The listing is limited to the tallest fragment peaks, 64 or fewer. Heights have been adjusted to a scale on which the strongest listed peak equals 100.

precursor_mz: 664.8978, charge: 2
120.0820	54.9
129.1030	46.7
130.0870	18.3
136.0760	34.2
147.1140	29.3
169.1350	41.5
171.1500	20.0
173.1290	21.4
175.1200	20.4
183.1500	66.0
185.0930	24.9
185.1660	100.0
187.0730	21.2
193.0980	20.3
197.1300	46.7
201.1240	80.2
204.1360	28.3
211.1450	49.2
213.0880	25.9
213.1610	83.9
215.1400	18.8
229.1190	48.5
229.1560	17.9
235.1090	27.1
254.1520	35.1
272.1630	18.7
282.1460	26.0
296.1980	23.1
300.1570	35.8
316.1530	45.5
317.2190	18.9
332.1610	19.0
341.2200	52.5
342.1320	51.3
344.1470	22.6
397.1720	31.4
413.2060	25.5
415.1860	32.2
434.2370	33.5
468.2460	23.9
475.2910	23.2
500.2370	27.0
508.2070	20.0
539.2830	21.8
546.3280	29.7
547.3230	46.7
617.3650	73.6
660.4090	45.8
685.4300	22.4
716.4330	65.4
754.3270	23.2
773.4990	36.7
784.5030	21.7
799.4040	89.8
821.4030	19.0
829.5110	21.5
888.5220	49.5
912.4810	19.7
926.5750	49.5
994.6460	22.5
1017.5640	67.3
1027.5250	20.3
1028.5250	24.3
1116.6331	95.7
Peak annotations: y1 175.12, a2 185.17, b2 213.16, int. LSA-H2O 254.15, int. LSA 272.16, int. VED 344.15, y4 434.24, y5 547.32, y6 660.41, y7 773.50, y8 888.52, y9 1017.56, y10 1116.63
Sequence: VIVEDIILSATR
Confidence: 0.99
Could also be: none found
PTMs: none
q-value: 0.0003

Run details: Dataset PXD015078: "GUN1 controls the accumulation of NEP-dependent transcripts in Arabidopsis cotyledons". The sample was prepared from Arabidopsis thaliana. Enzyme: trypsin. Which instrument? Q Exactive.